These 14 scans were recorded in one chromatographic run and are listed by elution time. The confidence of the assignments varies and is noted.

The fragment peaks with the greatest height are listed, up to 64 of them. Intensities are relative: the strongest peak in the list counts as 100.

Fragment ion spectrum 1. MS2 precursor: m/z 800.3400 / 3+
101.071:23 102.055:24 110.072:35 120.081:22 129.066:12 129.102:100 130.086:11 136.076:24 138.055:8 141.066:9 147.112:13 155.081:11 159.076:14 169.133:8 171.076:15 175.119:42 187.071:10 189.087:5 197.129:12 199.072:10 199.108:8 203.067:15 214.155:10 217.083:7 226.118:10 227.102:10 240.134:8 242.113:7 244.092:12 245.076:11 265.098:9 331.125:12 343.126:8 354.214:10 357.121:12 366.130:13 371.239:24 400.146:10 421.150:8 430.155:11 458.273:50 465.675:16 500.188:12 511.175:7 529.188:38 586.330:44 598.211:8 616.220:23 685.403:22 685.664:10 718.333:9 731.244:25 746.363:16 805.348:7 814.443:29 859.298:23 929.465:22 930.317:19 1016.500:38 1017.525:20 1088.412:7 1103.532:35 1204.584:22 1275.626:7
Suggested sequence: (+43.01)-M(+15.99)GSDGESDQASATSSDEVQSPVR 0.90
Elemental formula: C91H147N29O45S; Measured neutral mass: 2397.998 Da; Order not fixed by the main ion series: M1-S11, P21-V22
Fragment assignments:
m/z 175.119: y1 +R
m/z 371.239: y3 +PV
m/z 458.273: y4 +S
m/z 586.330: y5 +Q
m/z 685.403: y6 +V
m/z 814.443: y7 +E
m/z 929.465: y8 +D
m/z 1016.500: y9 +S
m/z 1103.532: y10 +S
m/z 1204.584: y11 +T
m/z 1275.626: y12 +A
m/z 354.214: y3-NH3
m/z 331.125: internal SDQ
m/z 101.071: Q immonium
m/z 102.055: E immonium

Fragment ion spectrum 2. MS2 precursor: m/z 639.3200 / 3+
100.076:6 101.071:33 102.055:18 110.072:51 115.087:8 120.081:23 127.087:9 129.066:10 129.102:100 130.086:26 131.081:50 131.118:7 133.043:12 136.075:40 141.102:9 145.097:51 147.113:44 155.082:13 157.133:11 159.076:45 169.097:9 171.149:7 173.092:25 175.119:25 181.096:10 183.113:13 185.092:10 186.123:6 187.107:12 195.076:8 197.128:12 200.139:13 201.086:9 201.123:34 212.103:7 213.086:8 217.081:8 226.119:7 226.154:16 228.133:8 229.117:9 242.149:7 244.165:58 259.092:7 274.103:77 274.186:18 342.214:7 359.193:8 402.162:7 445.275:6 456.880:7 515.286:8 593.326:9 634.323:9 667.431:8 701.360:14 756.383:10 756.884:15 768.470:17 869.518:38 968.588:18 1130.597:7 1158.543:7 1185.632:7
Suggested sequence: SADLQTN(+0.98)GC(+57.02)VTTARPVPK 0.99
Elemental formula: C79H134N24O29S; Measured neutral mass: 1914.938 Da; Order not fixed by the main ion series: S1-A2, L4-Q5, T6-N7, G8-C9, T12-V16
Fragment assignments:
m/z 147.113: y1 +K
m/z 244.165: y2 +P
m/z 768.470: y7
m/z 869.518: y8 +T
m/z 968.588: y9 +V
m/z 1185.632: y11 +GC(+57.02)
m/z 593.326: y11++
m/z 701.360: y13++ +TN(+0.98)
m/z 159.076: b2 +SA
m/z 274.103: b3 +D
m/z 129.102: y1-H2O
m/z 130.086: y1-NH3
m/z 226.154: y2-H2O
m/z 756.383: y14-H2O++
m/z 131.081: a2
m/z 402.162: internal QTN(+0.98)G
m/z 101.071: Q immonium
m/z 133.043: C(cam) immonium
m/z 756.884: y14-H2O++ iso1

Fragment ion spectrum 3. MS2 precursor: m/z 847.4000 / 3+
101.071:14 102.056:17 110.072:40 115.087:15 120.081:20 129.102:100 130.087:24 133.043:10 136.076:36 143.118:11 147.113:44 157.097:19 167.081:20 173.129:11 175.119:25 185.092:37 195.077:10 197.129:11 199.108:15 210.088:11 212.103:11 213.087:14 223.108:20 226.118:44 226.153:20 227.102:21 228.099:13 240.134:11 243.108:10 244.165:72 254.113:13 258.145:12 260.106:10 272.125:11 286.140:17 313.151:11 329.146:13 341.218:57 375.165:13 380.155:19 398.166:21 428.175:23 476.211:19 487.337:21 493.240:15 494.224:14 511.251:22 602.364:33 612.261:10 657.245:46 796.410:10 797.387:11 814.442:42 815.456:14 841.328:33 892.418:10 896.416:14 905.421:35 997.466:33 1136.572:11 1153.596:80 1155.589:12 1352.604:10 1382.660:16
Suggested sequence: GSTTSIPSPQSDGGDPNQPDDRLAK 0.90
Elemental formula: C103H166N32O43; Measured neutral mass: 2539.178 Da; Order not fixed by the main ion series: G1-I6, P7-S8, P9-D12, G13-D15, P16-Q18, P19-D20, R22-A24
Fragment assignments:
m/z 147.113: y1 +K
m/z 487.337: y4 +RLA
m/z 602.364: y5 +D
m/z 814.442: y7 +PD
m/z 1153.596: y10 +PNQ
m/z 1382.660: y13 +GGD
m/z 905.421: y17++
m/z 997.466: y19++ +PS
m/z 129.102: y1-H2O
m/z 130.087: y1-NH3
m/z 1136.572: y10-NH3
m/z 896.416: y17-H2O++
m/z 228.099: b3-H2O
m/z 329.146: b4-H2O
m/z 313.151: internal SPQ
m/z 428.175: internal PQSD
m/z 612.261: internal PSPQSD
m/z 101.071: Q immonium

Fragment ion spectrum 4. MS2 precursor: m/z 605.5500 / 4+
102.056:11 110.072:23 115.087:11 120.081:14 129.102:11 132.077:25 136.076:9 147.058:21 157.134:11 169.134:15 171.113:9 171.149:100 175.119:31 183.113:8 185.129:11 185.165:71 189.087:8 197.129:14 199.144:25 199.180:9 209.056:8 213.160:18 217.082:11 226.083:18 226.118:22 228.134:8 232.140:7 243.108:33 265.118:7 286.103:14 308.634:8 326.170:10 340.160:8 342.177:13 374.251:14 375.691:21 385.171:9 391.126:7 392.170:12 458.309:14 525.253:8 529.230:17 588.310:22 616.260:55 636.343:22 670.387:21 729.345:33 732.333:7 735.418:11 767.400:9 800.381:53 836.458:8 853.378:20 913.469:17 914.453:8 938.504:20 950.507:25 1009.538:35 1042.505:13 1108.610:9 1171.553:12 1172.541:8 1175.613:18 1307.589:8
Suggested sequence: VVGSVGQHTGEPVEELALSHC(+57.02)GR picked at isotope +1 0.80; VVGSVGQ(+0.98)HTGEPVEELALSHC(+57.02)GR 0.10
The 1 Da shift has two readings: isotope or deamidation.
Measured neutral mass: 2418.171 Da (M+1 peak)
Fragment assignments (best match):
m/z 175.119: y1 +R
m/z 232.140: y2 +G
m/z 392.170: y3 +C(+57.02)
m/z 529.230: y4 +H
m/z 265.118: y4++
m/z 616.260: y5 +S
m/z 308.634: y5++
m/z 729.345: y6 +L
m/z 800.381: y7 +A
m/z 913.469: y8 +L
m/z 1042.505: y9 +E
m/z 1171.553: y10 +E
m/z 199.144: b2 +VV
m/z 171.149: a2
m/z 326.170: internal EPV
m/z 385.171: internal TGEP
m/z 102.056: E immonium
m/z 110.072: H immonium

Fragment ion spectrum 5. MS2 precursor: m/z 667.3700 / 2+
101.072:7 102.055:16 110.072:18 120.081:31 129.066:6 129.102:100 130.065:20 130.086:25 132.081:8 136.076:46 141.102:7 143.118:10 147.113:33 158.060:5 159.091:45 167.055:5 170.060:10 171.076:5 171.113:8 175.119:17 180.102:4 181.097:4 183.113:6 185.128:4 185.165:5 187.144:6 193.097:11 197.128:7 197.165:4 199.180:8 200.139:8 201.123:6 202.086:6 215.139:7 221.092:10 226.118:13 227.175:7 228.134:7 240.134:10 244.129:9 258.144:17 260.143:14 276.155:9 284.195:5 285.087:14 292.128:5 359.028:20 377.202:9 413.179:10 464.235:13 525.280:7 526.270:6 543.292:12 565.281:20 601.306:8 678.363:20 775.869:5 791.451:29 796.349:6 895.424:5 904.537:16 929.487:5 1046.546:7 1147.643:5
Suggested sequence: WDKLLLTSTEK 0.99
Elemental formula: C61H100N14O19; Measured neutral mass: 1332.725 Da; Order not fixed by the main ion series: W1-K3
Fragment assignments:
m/z 147.113: y1 +K
m/z 276.155: y2 +E
m/z 377.202: y3 +T
m/z 464.235: y4 +S
m/z 565.281: y5 +T
m/z 678.363: y6 +L
m/z 791.451: y7 +L
m/z 904.537: y8 +L
m/z 543.292: b4
m/z 129.102: y1-H2O
m/z 130.086: y1-NH3
m/z 258.144: y2-H2O
m/z 413.179: b3-NH3
m/z 525.280: b4-H2O
m/z 526.270: b4-NH3
m/z 102.055: E immonium
m/z 159.091: W immonium

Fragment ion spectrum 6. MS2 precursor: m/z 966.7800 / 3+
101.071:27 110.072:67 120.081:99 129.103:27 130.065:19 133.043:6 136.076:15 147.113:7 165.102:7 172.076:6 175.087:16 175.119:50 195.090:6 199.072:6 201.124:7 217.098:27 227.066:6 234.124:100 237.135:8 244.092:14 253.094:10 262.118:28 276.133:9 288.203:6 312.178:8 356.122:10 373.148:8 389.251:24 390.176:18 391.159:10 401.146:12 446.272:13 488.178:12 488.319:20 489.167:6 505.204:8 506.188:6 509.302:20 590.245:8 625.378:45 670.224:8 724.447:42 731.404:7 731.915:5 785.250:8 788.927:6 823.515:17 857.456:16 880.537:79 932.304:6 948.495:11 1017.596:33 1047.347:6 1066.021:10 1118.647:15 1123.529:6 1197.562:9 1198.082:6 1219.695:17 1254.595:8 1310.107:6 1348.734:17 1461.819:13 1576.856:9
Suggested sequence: NFQDFDC(+57.02)QEHDIETTHGVVHVTIR picked at isotope +1 0.85; anything else 0.15
Elemental formula: C124H185N37O42S; Measured neutral mass: 2897.318 Da (M+1 peak); Order not fixed by the main ion series: N1-F2, C7-E9
Fragment assignments:
m/z 175.119: y1 +R
m/z 288.203: y2 +I
m/z 389.251: y3 +T
m/z 488.319: y4 +V
m/z 625.378: y5 +H
m/z 724.447: y6 +V
m/z 823.515: y7 +V
m/z 880.537: y8 +G
m/z 1017.596: y9 +H
m/z 509.302: y9++
m/z 1118.647: y10 +T
m/z 1219.695: y11 +T
m/z 1348.734: y12 +E
m/z 1461.819: y13 +I
m/z 1576.856: y14 +D
m/z 788.927: y14++
m/z 857.456: y15++ +H
m/z 1066.021: y18++ +C(+57.02)QE
m/z 1123.529: y19++ +D
m/z 262.118: b2 +NF
m/z 390.176: b3 +Q
m/z 505.204: b4 +D
m/z 1310.107: y22-NH3++
m/z 373.148: b3-NH3
m/z 488.178: b4-NH3
m/z 234.124: a2
m/z 195.090: internal HG
m/z 201.124: internal VT
m/z 237.135: internal VH
m/z 244.092: internal QD
m/z 253.094: internal HD
m/z 276.133: internal FQ
m/z 391.159: internal FQD
m/z 506.188: internal QDFD
m/z 101.071: Q immonium
m/z 110.072: H immonium
m/z 120.081: F immonium
m/z 133.043: C(cam) immonium

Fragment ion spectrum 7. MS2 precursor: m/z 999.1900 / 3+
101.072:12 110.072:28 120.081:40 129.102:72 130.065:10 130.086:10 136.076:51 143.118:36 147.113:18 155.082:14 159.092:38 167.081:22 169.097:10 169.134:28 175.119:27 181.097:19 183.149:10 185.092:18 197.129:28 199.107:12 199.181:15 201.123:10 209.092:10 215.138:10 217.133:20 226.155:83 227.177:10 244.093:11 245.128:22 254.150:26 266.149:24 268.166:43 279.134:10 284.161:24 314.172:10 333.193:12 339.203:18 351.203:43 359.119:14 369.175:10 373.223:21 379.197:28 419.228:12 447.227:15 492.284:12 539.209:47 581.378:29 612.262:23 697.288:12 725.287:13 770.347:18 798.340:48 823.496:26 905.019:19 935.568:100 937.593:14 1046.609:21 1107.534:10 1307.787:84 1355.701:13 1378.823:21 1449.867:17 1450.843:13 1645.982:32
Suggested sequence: (+42.01)-M(+15.99)AVDQDWPSVYPVAAPFKPSAVPLPVR 0.90
Elemental formula: C140H211N33O38S; Measured neutral mass: 2994.548 Da; Order not fixed by the main ion series: M1-W7, P8-V10, P12-V13, P16-K18, P19-V22, P23-V26
Fragment assignments:
m/z 175.119: y1 +R
m/z 581.378: y5
m/z 935.568: y9
m/z 1307.787: y12 +PFK
m/z 1378.823: y13 +A
m/z 1449.867: y14 +A
m/z 1645.982: y16 +PV
m/z 823.496: y16++
m/z 905.019: y17++ +Y
m/z 1046.609: y20++ +PSV
m/z 266.149: internal PSV-H2O
m/z 268.166: internal PVA
m/z 284.161: internal PSV
m/z 339.203: internal PVAA
m/z 359.119: internal DQD
m/z 373.223: internal PFK
m/z 447.227: internal PSVY
m/z 101.072: Q immonium
m/z 120.081: F immonium
m/z 136.076: Y immonium
m/z 159.092: W immonium

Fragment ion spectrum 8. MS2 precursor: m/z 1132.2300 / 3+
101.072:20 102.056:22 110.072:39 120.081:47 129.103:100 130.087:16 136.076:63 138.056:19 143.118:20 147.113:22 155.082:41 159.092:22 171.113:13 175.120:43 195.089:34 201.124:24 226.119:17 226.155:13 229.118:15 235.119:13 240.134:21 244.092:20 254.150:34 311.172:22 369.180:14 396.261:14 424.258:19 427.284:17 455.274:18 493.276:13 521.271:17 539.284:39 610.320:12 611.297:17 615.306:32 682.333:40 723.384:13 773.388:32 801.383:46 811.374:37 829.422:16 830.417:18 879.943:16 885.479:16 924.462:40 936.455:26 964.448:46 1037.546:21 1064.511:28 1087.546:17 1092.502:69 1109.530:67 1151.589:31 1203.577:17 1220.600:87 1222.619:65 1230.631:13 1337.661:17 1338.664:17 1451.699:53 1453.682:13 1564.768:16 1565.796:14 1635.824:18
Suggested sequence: RGQIC(+57.02)WYQKPGVGLDAINDANLLEAC(+57.02)IYR picked at isotope +1 0.90
Elemental formula: C149H233N43O44S2; Measured neutral mass: 3393.668 Da (M+1 peak); Order not fixed by the main ion series: R1-I4, P10-D15, C26-Y28
Fragment assignments:
m/z 175.120: y1 +R
m/z 611.297: y4 +C(+57.02)IY
m/z 682.333: y5 +A
m/z 811.374: y6 +E
m/z 924.462: y7 +L
m/z 1037.546: y8 +L
m/z 1151.589: y9 +N
m/z 1222.619: y10 +A
m/z 1337.661: y11 +D
m/z 1451.699: y12 +N
m/z 1564.768: y13 +I
m/z 1635.824: y14 +A
m/z 1087.546: y20++
m/z 455.274: b4
m/z 615.306: b5 +C(+57.02)
m/z 801.383: b6 +W
m/z 964.448: b7 +Y
m/z 1092.502: b8 +Q
m/z 1220.600: b9 +K
m/z 879.943: b15++
m/z 1203.577: b9-NH3
m/z 773.388: a6
m/z 936.455: a7
m/z 1064.511: a8
m/z 143.118: internal GL-CO
m/z 155.082: internal PG
m/z 171.113: internal GL
m/z 201.124: internal LD-CO
m/z 226.155: internal KP
m/z 229.118: internal LD
m/z 254.150: internal PGV
m/z 311.172: internal PGVG
m/z 424.258: internal PGVGL
m/z 539.284: internal PGVGLD
m/z 101.072: Q immonium
m/z 102.056: E immonium
m/z 136.076: Y immonium
m/z 159.092: W immonium
m/z 1338.664: y11 iso1

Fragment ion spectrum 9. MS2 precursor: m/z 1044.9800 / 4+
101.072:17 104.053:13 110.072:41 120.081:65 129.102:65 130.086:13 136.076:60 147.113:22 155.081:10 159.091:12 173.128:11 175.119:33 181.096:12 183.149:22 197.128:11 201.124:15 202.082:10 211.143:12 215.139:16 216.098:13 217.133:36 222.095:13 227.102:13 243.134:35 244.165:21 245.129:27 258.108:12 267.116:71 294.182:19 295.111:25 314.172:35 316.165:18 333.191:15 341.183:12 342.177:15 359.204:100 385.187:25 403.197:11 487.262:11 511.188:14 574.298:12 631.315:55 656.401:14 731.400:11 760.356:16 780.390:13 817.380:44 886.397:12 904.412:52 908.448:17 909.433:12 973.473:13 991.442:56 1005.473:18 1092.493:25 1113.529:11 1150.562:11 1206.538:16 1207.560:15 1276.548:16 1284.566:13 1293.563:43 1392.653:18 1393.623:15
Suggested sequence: (+42.01)-MYTDIQEPM(+15.99)LSAAQEQFGGNPFASLVSNTSSGEGSQPSR 0.55; (+42.01)-M(+15.99)YTDIQEPMLSAAQEQFGGNPFASLVSNTSSGEGSQPSR 0.35
The peaks do not settle the modification site.
Measured neutral mass: 4175.891 Da
Fragment assignments (best match):
m/z 175.119: y1 +R
m/z 359.204: y3 +PS
m/z 487.262: y4 +Q
m/z 574.298: y5 +S
m/z 631.315: y6 +G
m/z 316.165: y6++
m/z 760.356: y7 +E
m/z 817.380: y8 +G
m/z 904.412: y9 +S
m/z 991.442: y10 +S
m/z 1092.493: y11 +T
m/z 1206.538: y12 +N
m/z 1293.563: y13 +S
m/z 1392.653: y14 +V
m/z 245.129: y2-NH3
m/z 342.177: y3-NH3
m/z 886.397: y9-H2O
m/z 1276.548: y13-NH3
m/z 173.128: internal LS-CO
m/z 201.124: internal LS
m/z 202.082: internal SN
m/z 216.098: internal NT
m/z 227.102: internal EP
m/z 258.108: internal QE
m/z 403.197: internal PFAS
m/z 101.072: Q immonium
m/z 104.053: M immonium
m/z 120.081: F immonium
m/z 136.076: Y immonium

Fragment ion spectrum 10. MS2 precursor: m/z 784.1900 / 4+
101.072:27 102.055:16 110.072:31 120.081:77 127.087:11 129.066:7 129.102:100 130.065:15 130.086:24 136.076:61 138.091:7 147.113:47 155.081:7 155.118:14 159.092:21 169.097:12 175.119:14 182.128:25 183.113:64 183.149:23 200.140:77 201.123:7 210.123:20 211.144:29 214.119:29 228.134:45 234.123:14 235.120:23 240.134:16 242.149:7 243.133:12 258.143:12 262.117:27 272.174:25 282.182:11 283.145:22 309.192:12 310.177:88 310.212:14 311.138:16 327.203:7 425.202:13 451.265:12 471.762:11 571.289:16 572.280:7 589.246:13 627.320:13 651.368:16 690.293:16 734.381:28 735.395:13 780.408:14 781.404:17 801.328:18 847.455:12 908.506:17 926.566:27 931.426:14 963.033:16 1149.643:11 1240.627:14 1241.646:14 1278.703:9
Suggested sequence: QVVNFGPGPAKLPHSVLLEIQKELLDYK picked at isotope +1 0.65; QVVN(+0.98)FGPGPAKLPHSVLLEIQKELLDYK 0.25
The 1 Da shift has two readings: isotope or deamidation.
Measured neutral mass: 3132.731 Da (M+1 peak)
Fragment assignments (best match):
m/z 147.113: y1 +K
m/z 310.177: y2 +Y
m/z 425.202: y3 +D
m/z 651.368: y5 +LL
m/z 780.408: y6 +E
m/z 908.506: y7 +K
m/z 1149.643: y9 +IQ
m/z 1278.703: y10 +E
m/z 963.033: y16++
m/z 228.134: b2 +QV
m/z 327.203: b3 +V
m/z 129.102: y1-H2O
m/z 130.086: y1-NH3
m/z 210.123: b2-H2O
m/z 309.192: b3-H2O
m/z 571.289: b5-NH3
m/z 627.320: b6-H2O
m/z 781.404: b8-H2O
m/z 101.072: a1
m/z 200.140: a2
m/z 127.087: internal GP-CO
m/z 155.081: internal GP
m/z 169.097: internal PA
m/z 183.149: internal LP-CO
m/z 211.144: internal LP
m/z 214.119: internal VN
m/z 234.123: internal NF-CO
m/z 235.120: internal PH
m/z 240.134: internal KE-H2O
m/z 242.149: internal IQ
m/z 243.133: internal LE
m/z 258.143: internal KE
m/z 262.117: internal NF
m/z 451.265: internal PGPAK
m/z 102.055: E immonium
m/z 110.072: H immonium
m/z 120.081: F immonium
m/z 136.076: Y immonium

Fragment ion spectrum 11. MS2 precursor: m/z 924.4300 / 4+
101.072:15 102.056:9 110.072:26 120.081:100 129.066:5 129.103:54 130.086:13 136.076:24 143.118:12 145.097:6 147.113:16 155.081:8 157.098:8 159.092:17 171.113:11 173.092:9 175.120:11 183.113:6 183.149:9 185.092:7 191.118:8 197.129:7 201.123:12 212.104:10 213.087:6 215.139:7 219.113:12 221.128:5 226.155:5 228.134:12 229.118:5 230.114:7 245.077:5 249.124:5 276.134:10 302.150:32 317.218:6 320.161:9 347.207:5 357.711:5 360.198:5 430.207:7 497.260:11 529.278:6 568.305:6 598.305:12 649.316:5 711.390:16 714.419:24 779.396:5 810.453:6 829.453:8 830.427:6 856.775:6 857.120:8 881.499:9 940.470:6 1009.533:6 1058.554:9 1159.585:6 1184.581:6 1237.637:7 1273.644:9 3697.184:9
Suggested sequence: EVKYEPFSFADDIGSNNC(+57.02)GYYDLQAVLTHQGR picked at isotope +1 0.85; anything else 0.15
Elemental formula: C163H237N43O54S; Measured neutral mass: 3693.691 Da (M+1 peak); Order not fixed by the main ion series: E1-V2, K3-E5, P6-Q24, Q30-G31
Fragment assignments:
m/z 175.120: y1 +R
m/z 360.198: y3 +QG
m/z 497.260: y4 +H
m/z 598.305: y5 +T
m/z 711.390: y6 +L
m/z 810.453: y7 +V
m/z 881.499: y8 +A
m/z 229.118: b2 +EV
m/z 649.316: b5 +KYE
m/z 102.056: a1
m/z 201.123: a2
m/z 101.072: Q immonium
m/z 110.072: H immonium
m/z 120.081: F immonium
m/z 136.076: Y immonium

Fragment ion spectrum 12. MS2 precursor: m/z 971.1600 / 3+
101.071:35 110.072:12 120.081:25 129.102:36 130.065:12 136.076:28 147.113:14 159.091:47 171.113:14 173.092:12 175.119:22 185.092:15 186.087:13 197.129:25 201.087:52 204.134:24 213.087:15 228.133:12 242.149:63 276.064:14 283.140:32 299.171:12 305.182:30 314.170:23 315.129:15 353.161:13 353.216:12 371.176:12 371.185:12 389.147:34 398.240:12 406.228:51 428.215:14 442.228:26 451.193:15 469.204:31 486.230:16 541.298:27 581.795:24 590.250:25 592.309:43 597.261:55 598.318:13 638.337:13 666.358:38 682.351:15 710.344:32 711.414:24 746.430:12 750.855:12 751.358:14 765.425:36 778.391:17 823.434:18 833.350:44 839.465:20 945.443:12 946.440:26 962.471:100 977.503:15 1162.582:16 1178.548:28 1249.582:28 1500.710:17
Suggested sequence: AEIQVGLQPGQGEQLLASEPSWWTTGK picked at isotope +1 0.85; anything else 0.15
Elemental formula: C130H200N34O42; Measured neutral mass: 2910.458 Da (M+1 peak); Order not fixed by the main ion series: A1-E2, L7-Q8, P9-L16, S18-E19, P20-S21
Fragment assignments:
m/z 147.113: y1 +K
m/z 204.134: y2 +G
m/z 305.182: y3 +T
m/z 406.228: y4 +T
m/z 592.309: y5 +W
m/z 778.391: y6 +W
m/z 962.471: y8 +PS
m/z 1178.548: y10 +SE
m/z 1249.582: y11 +A
m/z 201.087: b2 +AE
m/z 314.170: b3 +I
m/z 442.228: b4 +Q
m/z 541.298: b5 +V
m/z 598.318: b6 +G
m/z 839.465: b8 +LQ
m/z 129.102: y1-H2O
m/z 945.443: y8-NH3
m/z 173.092: a2
m/z 283.140: internal QPG
m/z 299.171: internal GLQ
m/z 315.129: internal QGE
m/z 398.240: internal IQVG
m/z 428.215: internal GEQL
m/z 469.204: internal PGQGE
m/z 597.261: internal PGQGEQ
m/z 101.071: Q immonium
m/z 159.091: W immonium
m/z 946.440: y8-NH3 iso1

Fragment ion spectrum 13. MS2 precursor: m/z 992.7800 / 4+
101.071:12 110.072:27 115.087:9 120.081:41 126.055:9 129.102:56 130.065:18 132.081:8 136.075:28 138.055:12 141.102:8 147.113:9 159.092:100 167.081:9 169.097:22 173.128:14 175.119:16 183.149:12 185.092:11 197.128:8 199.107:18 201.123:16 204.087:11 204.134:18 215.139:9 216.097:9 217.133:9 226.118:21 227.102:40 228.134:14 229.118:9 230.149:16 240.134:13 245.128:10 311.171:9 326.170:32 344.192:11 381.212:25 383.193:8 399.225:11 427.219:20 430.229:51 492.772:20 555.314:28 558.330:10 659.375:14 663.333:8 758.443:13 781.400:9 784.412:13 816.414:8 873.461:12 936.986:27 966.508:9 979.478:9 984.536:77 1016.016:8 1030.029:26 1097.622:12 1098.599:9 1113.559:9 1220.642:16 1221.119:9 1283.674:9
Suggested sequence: KNTPFLYDLVMTHALQWPSLTVQWLPEVTKPEGK picked at isotope +1 0.90
Elemental formula: C186H284N44O50S; Measured neutral mass: 3967.091 Da (M+1 peak); Order not fixed by the main ion series: K1-T3, P4-D8, L9-A14, L15-Q16, P18-W24, P26-E27, P31-E32
Fragment assignments:
m/z 147.113: y1 +K
m/z 204.134: y2 +G
m/z 430.229: y4 +PE
m/z 558.330: y5 +K
m/z 659.375: y6 +T
m/z 758.443: y7 +V
m/z 984.536: y9 +PE
m/z 492.772: y9++
m/z 1097.622: y10 +L
m/z 344.192: b3 +KNT
m/z 979.478: b8
m/z 816.414: b14++
m/z 936.986: b16++ +LQ
m/z 1030.029: b17++ +W
m/z 129.102: y1-H2O
m/z 226.118: b2-NH3
m/z 1113.559: b19-NH3++
m/z 167.081: internal PS-H2O
m/z 173.128: internal SL-CO
m/z 185.092: internal PS
m/z 197.128: internal LT-H2O
m/z 199.107: internal TP
m/z 201.123: internal SL
m/z 215.139: internal LT
m/z 216.097: internal NT
m/z 217.133: internal PF-CO
m/z 227.102: internal PE
m/z 228.134: internal VQ
m/z 229.118: internal DL
m/z 230.149: internal TK
m/z 245.128: internal PF
m/z 326.170: internal PEV
m/z 399.225: internal PSLT
m/z 427.219: internal PEVT
m/z 555.314: internal PEVTK
m/z 101.071: Q immonium
m/z 110.072: H immonium
m/z 120.081: F immonium
m/z 136.075: Y immonium
m/z 159.092: W immonium

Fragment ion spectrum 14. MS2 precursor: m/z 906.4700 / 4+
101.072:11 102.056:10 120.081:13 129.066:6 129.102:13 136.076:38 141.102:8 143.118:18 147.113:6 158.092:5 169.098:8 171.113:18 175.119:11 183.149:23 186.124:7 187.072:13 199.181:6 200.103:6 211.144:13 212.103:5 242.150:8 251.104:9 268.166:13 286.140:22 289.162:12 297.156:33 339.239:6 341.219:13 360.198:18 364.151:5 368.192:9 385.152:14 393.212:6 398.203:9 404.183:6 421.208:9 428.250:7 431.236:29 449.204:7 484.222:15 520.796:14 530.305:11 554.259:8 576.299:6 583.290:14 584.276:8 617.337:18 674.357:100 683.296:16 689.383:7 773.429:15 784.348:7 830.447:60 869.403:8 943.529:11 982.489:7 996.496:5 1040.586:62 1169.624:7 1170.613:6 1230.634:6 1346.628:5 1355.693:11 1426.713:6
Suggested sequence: GLDYYTGVIYEAVLLQTPAQAGEEPLGVGSVAAGGR picked at isotope +1 0.90
Elemental formula: C162H253N41O53; Measured neutral mass: 3621.851 Da (M+1 peak); Order not fixed by the main ion series: G1-L2, Y5-V8, Y10-A21, G22-E23
Fragment assignments:
m/z 175.119: y1 +R
m/z 289.162: y3 +GG
m/z 360.198: y4 +A
m/z 431.236: y5 +A
m/z 530.305: y6 +V
m/z 617.337: y7 +S
m/z 674.357: y8 +G
m/z 773.429: y9 +V
m/z 830.447: y10 +G
m/z 943.529: y11 +L
m/z 1040.586: y12 +P
m/z 520.796: y12++
m/z 1169.624: y13 +E
m/z 1355.693: y15 +GE
m/z 171.113: b2 +GL
m/z 286.140: b3 +D
m/z 449.204: b4 +Y
m/z 869.403: b8
m/z 982.489: b9 +I
m/z 158.092: y1-NH3
m/z 1230.634: y26-NH3++
m/z 143.118: a2
m/z 421.208: a4
m/z 129.066: internal AG
m/z 141.102: internal PA-CO
m/z 169.098: internal PA
m/z 183.149: internal PL-CO
m/z 187.072: internal GE
m/z 200.103: internal AQ
m/z 211.144: internal PL
m/z 242.150: internal LQ
m/z 268.166: internal PLG
m/z 297.156: internal PAQ
m/z 364.151: internal YEA
m/z 368.192: internal PAQA
m/z 398.203: internal QTPA
m/z 554.259: internal PAQAGE
m/z 101.072: Q immonium
m/z 102.056: E immonium
m/z 136.076: Y immonium

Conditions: In terms of species, the sample is from Homo sapiens. Peptides were produced with trypsin as the protease. Peptide fragmentation: HCD.